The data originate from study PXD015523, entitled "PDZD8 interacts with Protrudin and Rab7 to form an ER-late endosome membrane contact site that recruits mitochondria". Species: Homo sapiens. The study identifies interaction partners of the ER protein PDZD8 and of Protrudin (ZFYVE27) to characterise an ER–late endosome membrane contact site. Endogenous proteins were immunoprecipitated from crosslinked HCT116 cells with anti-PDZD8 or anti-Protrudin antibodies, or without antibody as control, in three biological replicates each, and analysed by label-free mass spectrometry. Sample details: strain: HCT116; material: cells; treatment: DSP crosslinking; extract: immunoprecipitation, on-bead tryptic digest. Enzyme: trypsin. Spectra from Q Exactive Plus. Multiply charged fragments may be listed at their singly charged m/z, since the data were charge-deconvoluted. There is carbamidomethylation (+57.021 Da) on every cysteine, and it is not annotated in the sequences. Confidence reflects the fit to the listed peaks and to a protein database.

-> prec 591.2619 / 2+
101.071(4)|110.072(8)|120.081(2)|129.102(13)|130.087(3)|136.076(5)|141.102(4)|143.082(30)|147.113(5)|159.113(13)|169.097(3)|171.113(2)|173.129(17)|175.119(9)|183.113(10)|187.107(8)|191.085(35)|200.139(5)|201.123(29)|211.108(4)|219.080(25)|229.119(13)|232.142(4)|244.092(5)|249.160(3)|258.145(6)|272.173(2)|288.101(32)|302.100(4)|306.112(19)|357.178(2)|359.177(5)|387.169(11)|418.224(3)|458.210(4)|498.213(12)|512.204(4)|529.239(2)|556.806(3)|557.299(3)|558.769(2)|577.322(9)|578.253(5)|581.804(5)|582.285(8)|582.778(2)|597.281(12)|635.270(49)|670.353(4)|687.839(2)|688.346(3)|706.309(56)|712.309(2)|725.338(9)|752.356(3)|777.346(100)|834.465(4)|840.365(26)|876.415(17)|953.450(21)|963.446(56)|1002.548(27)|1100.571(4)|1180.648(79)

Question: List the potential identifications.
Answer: SMSVAAGCWGR [99%]

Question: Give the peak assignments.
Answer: 175.119 (y(1) +R); 232.142 (y(2) +G); 418.224 (y(3) +W); 578.253 (y(4) +C); 635.270 (y(5) +G); 706.309 (y(6) +A); 777.346 (y(7) +A); 876.415 (y(8) +V); 963.446 (y(9) +S); 219.080 (b(2) +SM); 306.112 (b(3) +S); 288.101 (b(3)-H2O); 387.169 (b(4)-H2O); 458.210 (b(5)-H2O); 529.239 (b(6)-H2O); 191.085 (a(2)); 143.082 (internal AA); 159.113 (internal SV-CO); 169.097 (internal SV-H2O); 171.113 (internal VA); 187.107 (internal SV); 258.145 (internal SVA)

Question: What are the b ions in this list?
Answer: b2 and b3.

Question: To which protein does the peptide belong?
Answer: Membrane-associated phosphatidylinositol transfer protein 2 (PITPNM2, Q9BZ72), residues 1324 to 1334.